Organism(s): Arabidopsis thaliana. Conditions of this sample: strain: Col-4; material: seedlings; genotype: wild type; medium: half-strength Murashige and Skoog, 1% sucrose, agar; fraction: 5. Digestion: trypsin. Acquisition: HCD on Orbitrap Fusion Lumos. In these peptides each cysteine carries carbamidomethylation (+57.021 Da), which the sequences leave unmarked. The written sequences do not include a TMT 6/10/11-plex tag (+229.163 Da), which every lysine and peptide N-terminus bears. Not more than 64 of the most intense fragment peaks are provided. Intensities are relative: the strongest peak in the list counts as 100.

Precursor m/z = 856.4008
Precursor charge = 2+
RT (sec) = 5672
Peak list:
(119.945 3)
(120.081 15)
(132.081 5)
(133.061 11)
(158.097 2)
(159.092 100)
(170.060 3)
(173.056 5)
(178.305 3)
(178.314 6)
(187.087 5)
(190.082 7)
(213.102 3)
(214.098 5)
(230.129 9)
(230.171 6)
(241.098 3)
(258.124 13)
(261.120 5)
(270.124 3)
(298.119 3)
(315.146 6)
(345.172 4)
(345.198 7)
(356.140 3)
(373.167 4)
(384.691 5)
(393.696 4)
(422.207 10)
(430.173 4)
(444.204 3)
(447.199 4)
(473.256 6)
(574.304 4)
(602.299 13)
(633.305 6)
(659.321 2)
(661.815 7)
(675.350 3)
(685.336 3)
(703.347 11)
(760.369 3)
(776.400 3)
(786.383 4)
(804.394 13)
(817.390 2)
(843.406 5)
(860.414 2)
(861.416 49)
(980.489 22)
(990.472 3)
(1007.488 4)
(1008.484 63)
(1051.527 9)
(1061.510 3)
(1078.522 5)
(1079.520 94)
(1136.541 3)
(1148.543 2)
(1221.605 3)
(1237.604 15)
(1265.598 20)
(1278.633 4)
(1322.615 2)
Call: DQETTGFAWWAGN
Match confidence: 99%
Chemical formula: C75[13C]4H107N18[15N]O24
Precursor error: +1.7 ppm
Intensity explained: 83%
Observed mass: 1710.787 Da
Specificity: one end was not made by the enzyme
Order not fixed by the main ion series: none
Peak labels: {"W immonium": 159.092, "b8": 1079.520, "b7": 1008.484, "b6": 861.416, "a7": 980.489, "b9": 1265.598, "a9": 1237.604, "F immonium": 120.081, "b3": 602.299, "b5": 804.394, "AW internal": 258.124, "b4": 703.347, "y1": 133.061, "a8": 1051.527, "AW-CO internal": 230.129, "b1": 345.198, "y2": 190.082, "intact tag": 230.171, "WAG internal": 315.146, "b2": 473.256, "y2-NH3": 173.056, "b6-H2O": 843.406, "y3": 261.120, "a3": 574.304, "b5-H2O": 786.383, "WW-CO internal": 345.172, "y4-NH3": 430.173, "WW internal": 373.167, "y4": 447.199, "a5": 776.400, "a4": 675.350, "b4-H2O": 685.336, "b8-H2O": 1061.510, "b7-H2O": 990.472, "AWW internal": 444.204}